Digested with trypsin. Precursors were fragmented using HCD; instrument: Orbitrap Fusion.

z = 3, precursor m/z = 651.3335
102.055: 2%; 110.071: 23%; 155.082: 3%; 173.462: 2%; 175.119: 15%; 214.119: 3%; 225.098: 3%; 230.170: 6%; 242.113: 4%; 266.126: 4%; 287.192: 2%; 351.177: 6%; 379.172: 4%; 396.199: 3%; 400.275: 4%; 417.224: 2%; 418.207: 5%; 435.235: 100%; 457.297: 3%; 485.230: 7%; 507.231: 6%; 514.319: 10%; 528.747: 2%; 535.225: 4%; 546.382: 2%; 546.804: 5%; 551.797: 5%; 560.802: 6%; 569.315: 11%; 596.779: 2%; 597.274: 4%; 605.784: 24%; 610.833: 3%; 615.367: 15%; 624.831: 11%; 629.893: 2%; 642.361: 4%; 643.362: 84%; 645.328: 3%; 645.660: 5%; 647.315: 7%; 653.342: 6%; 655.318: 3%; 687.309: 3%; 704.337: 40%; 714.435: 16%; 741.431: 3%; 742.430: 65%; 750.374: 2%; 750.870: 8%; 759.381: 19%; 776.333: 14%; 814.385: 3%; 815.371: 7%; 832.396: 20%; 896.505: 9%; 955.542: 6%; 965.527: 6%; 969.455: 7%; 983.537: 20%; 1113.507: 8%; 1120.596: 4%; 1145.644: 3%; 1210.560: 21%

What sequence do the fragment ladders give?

The precursor has m/z 651.3335 and charge 3+, which gives a neutral mass of 1950.979 Da.

Reading the y ions from the C-terminus, with water plus a proton (19.018) as the start:
y1 175.119: +156.101 = R
y3 435.235: +260.116 = a gap, perhaps L/I + M(+15.99), or P + Y
y5 647.315: +212.080 = a gap, perhaps D + P
y6 704.337: +57.022 = G
y7 832.396: +128.059 = Q
y8 969.455: +137.059 = H
y10 1113.507: +144.052 = a gap, perhaps G + S
y11 1210.560: +97.053 = P
From the end of the y ladder to the whole peptide (MH+): 741.43 = an unassigned stretch

b series (read from the N-terminus; start 1.007, a proton):
b1 287.192: +286.185 = G with the terminal +229.16
b2 400.275: +113.083 = L/I
b3 457.297: +57.022 = G
b4 514.319: +57.022 = G
b5 643.362: +129.043 = E
b6 742.430: +99.068 = V
b8 896.505: +154.075 = a gap, perhaps G + P
b9 983.537: +87.032 = S
b10 1120.596: +137.059 = H

The complement of y 1113.507 lies 57.02 from b 896.505: G

Combined: [+229.1629]-GLGGEVPGSHQG{212.080}{260.116}R. These steps give only the mass of each gap. L is written for L/I.

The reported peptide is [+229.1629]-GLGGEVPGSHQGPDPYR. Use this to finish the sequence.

212.080 = PD (calculated 212.080)
260.116 = PY (calculated 260.116)
The peptide's calculated mass is 1950.975 Da.

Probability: 99%
Annotation:
imm E: 102.055
imm H: 110.071
int. PG: 155.082
y1: 175.119
int. SH: 225.098
tag ion: 230.170
int. PGS: 242.113
int. HQ: 266.126
b1: 287.192
int. PGSH: 379.172
b2: 400.275
y3-H2O: 417.224
y3-NH3: 418.207
y3: 435.235
b3: 457.297
y8²⁺: 485.230
int. PGSHQ: 507.231
b4: 514.319
y9²⁺: 528.747
b10-H2O²⁺: 551.797
b10²⁺: 560.802
y11-H2O²⁺: 596.779
y11-NH3²⁺: 597.274
y11²⁺: 605.784
a5: 615.367
b11²⁺: 624.831
b5: 643.362
precursor-H2O³⁺: 645.328
precursor-NH3³⁺: 645.660
y5: 647.315
b12²⁺: 653.342
y12²⁺: 655.318
y6-NH3: 687.309
y6: 704.337
a6: 714.435
b6: 742.430
b14-H2O²⁺: 750.374
b14-NH3²⁺: 750.870
b14²⁺: 759.381
y7-H2O: 814.385
y7-NH3: 815.371
y7: 832.396
b8: 896.505
a9: 955.542
b9-H2O: 965.527
y8: 969.455
b9: 983.537
y10: 1113.507
b10: 1120.596
y11: 1210.560